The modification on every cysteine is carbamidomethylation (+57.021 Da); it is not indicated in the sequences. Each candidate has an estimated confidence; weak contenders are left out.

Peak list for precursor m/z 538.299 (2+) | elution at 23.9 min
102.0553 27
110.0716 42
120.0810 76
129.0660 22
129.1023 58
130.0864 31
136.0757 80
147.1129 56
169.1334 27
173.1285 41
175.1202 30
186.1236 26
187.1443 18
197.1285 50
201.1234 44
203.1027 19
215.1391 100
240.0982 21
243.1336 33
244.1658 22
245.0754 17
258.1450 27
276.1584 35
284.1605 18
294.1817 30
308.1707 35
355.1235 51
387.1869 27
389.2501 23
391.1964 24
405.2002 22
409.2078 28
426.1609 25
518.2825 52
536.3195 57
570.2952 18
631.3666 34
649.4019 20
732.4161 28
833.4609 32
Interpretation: ELTTILEEK
Confidence in the match: 0.99
Calculated mass: 1074.5809 Da
Explained intensity: 39%
Bonds covered: 7 of 8
Precursor neutral mass: 1074.583 Da
Explained peaks: [(147.1129, "y1"), (276.1584, "y2"), (405.2002, "y3"), (518.2825, "y4"), (631.3666, "y5"), (732.4161, "y6"), (833.4609, "y7"), (243.1336, "b2"), (129.1023, "y1-18"), (130.0864, "y1-17"), (258.1450, "y2-18"), (387.1869, "y3-18"), (102.0553, "a1"), (215.1391, "a2")]

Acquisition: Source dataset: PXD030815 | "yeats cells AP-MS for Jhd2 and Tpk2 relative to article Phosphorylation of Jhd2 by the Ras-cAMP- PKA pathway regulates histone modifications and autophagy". Taxon: Saccharomyces cerevisiae. Experimental condition: material: affinity-purified protein complexes from cell lysate; medium: YPD rich medium; time: grown to OD600 1.0; extract: anti-FLAG or IgG bead affinity purification, on-bead trypsin digest. Digest: trypsin. Recorded with HCD fragmentation (instrument: Q Exactive HF).